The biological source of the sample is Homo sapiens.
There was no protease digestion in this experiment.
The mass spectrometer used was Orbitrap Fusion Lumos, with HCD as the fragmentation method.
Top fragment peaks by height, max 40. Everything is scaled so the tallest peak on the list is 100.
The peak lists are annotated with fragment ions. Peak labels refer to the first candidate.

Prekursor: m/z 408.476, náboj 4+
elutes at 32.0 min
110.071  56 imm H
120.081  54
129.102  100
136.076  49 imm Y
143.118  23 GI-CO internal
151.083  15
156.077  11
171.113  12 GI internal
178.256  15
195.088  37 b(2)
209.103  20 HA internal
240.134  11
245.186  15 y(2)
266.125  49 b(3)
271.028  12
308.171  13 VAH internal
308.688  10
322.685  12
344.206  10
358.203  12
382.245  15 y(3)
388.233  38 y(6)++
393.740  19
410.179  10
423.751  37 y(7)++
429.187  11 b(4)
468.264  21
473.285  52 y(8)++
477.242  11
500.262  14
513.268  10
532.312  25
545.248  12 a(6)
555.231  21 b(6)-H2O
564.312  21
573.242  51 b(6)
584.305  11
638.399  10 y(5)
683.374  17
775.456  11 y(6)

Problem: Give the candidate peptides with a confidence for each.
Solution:
- GHAYSGIVAHQKHLL (confidence 0.99)